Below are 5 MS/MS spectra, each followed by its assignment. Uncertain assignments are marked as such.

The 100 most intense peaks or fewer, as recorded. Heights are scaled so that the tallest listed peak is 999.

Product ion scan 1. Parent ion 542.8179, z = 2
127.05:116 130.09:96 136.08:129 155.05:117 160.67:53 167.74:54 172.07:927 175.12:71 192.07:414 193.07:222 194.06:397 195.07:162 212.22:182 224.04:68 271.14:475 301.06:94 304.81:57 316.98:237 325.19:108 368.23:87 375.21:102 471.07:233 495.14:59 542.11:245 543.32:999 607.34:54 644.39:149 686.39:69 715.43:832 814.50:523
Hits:
1. GNVVALRPMK (prob. 99%)
Molecular formula: C47H85N15O12S
Precursor error: -1.0 ppm
Matched intensity: 44%
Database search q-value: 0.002
Neutral mass: 1083.621 Da
Peaks accounted for: 375.21 -> y3+ +PMK, 644.39 -> y5+ +LR, 715.43 -> y6+ +A, 814.50 -> y7+ +V, 172.07 -> b2+ +GN, 271.14 -> b3+ +V, 130.09 -> y1-NH3+, 155.05 -> b2-NH3+

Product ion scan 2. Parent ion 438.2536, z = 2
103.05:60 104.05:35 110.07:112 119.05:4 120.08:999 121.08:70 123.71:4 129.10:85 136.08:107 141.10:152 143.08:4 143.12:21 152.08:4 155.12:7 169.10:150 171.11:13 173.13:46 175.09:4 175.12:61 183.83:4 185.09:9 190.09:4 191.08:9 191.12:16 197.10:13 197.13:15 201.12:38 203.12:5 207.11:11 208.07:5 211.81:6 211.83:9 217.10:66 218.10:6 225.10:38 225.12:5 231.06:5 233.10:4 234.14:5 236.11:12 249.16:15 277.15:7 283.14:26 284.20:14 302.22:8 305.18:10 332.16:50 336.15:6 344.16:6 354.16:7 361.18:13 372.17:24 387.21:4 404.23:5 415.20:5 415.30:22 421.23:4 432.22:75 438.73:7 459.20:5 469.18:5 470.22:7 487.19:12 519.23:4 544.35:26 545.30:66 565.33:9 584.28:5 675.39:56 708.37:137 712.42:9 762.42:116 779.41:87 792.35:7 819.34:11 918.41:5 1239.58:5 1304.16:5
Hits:
1. ISME(+14.02)ILR (prob. 35%)
Neutral mass: 874.493 Da
Peaks accounted for: 175.12 -> y1+ +R, 544.35 -> y4+ +E(+14.02)IL, 675.39 -> y5+ +M, 762.42 -> y6+ +S, 201.12 -> b2+ +IS, 173.13 -> a2+, 104.05 -> M immonium

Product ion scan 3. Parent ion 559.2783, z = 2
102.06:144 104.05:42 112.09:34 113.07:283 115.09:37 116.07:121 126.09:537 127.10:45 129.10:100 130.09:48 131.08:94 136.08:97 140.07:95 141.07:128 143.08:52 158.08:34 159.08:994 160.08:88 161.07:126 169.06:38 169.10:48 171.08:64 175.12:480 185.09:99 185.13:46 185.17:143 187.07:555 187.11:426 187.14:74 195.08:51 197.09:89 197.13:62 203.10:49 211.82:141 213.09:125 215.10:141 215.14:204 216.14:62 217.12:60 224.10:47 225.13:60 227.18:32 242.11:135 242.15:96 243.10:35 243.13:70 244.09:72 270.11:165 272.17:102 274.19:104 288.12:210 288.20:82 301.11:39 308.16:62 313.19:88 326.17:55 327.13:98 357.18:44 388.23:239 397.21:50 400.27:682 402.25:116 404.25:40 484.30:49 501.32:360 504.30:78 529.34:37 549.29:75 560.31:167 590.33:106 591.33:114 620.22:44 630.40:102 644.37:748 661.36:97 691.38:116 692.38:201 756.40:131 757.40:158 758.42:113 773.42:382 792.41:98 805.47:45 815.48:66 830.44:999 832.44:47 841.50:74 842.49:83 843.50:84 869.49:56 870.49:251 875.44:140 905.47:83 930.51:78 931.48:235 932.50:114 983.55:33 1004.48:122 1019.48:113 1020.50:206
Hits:
1. DATGEE(+14.02)LNVR (prob. 90%)
Molecular formula: C45H76N14O19
Precursor error: +0.8 ppm
Matched intensity: 40%
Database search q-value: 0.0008
Neutral mass: 1116.542 Da
Peaks accounted for: 175.12 -> y1+ +R, 274.19 -> y2+ +V, 388.23 -> y3+ +N, 501.32 -> y4+ +L, 644.37 -> y5+ +E(+14.02), 773.42 -> y6+ +E, 830.44 -> y7+ +G, 931.48 -> y8+ +T, 187.07 -> b2+ +DA, 288.12 -> b3+ +T, 169.06 -> b2-H2O+, 270.11 -> b3-H2O+, 327.13 -> b4-H2O+, 159.08 -> a2+, 102.06 -> E immonium, 112.09 -> R-NH3 immonium, 160.08 -> a2+ isotope

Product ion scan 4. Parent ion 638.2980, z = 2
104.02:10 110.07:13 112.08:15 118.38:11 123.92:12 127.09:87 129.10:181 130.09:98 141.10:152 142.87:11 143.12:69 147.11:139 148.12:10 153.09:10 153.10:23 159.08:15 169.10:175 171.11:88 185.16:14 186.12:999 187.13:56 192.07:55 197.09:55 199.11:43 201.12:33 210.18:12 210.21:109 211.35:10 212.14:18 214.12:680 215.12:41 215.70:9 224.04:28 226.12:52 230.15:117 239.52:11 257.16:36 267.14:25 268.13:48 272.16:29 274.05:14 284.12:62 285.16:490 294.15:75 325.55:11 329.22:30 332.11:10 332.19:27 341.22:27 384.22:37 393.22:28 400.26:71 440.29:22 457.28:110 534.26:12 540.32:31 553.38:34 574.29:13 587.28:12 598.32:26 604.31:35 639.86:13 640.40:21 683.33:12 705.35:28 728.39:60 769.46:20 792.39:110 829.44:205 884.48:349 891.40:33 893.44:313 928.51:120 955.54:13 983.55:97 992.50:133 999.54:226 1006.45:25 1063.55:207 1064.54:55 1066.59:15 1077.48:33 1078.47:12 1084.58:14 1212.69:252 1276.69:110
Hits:
1. TPADVEEAMGQK (prob. 60%)
Neutral mass: 1274.581 Da
Peaks accounted for: 147.11 -> y1+ +K, 332.19 -> y3+ +GQ, 534.26 -> y5+ +AM, 1006.45 -> y9+, 1077.48 -> y10+ +A, 199.11 -> b2+ +TP, 129.10 -> y1-H2O+, 130.09 -> y1-NH3+, 257.16 -> y2-H2O+, 171.11 -> a2+, 148.12 -> y1+ isotope

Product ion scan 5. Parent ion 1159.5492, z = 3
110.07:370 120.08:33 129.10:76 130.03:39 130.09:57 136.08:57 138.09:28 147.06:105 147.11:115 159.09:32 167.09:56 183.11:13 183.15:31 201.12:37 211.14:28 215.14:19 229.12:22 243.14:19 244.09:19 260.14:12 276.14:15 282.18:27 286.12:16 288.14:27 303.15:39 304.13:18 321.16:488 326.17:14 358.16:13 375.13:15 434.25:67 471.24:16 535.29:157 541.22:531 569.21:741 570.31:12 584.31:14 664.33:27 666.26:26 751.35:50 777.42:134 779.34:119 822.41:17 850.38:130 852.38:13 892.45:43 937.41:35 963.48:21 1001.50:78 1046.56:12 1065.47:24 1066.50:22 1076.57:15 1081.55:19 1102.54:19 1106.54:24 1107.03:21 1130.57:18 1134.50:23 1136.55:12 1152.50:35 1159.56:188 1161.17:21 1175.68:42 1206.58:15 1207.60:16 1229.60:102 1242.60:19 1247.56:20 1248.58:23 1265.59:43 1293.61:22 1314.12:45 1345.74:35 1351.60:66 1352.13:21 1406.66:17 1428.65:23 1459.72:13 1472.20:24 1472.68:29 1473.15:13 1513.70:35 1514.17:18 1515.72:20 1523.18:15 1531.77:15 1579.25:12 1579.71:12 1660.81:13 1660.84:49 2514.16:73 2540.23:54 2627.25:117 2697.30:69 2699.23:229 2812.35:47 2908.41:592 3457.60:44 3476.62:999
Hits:
1. YN[-17.0265]GGGHPLASGASIYSWDEADRILADLETLC[+71.0371]K (prob. 35%)
Neutral mass: 3475.626 Da
Peaks accounted for: 147.11 -> y1+ +K, 321.16 -> y2+ +C[+71.0371], 434.25 -> y3+ +L, 535.29 -> y4+ +T, 664.33 -> y5+ +E, 777.42 -> y6+ +L, 892.45 -> y7+ +D, 963.48 -> y8+ +A, 1076.57 -> y9+ +L, 1345.74 -> y11+ +RI, 1660.84 -> y14+ +EAD, 1106.54 -> y18++, 1206.58 -> y20++ +SI, 2540.23 -> y22+ +GA, 2627.25 -> y23+ +S, 1314.12 -> y23++, 2908.41 -> y26+ +PLA, 375.13 -> b4+, 569.21 -> b6+ +GH, 666.26 -> b7+ +P, 779.34 -> b8+ +L, 850.38 -> b9+ +A, 937.41 -> b10+ +S, 1065.47 -> b12+ +GA, 1152.50 -> b13+ +S, 1265.59 -> b14+ +I, 1428.65 -> b15+ +Y, 2514.16 -> b24+, 129.10 -> y1-H2O+, 130.09 -> y1-NH3+, 303.15 -> y2-H2O+, 304.13 -> y2-NH3+, 822.41 -> y14-NH3++, 1134.50 -> b13-H2O+, 1247.56 -> b14-H2O+, 1248.58 -> b14-NH3+, 1513.70 -> b29-NH3++, 541.22 -> a6+, 751.35 -> a8+, 3476.62 -> precursor+, 183.11 -> internal SI-H2O, 183.15 -> internal PL-CO, 201.12 -> internal SI, 211.14 -> internal PL, 215.14 -> internal TL, 229.12 -> internal DL, 243.14 -> internal LE, 260.14 -> internal LC[+71.0371]-CO, 282.18 -> internal PLA, 288.14 -> internal LC[+71.0371], 358.16 -> internal DLE, 110.07 -> H immonium, 136.08 -> Y immonium, 159.09 -> W immonium

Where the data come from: Sample species: Bacillus subtilis subsp. subtilis str. 168. The digestion used trypsin. The mass spectrometer was Q Exactive.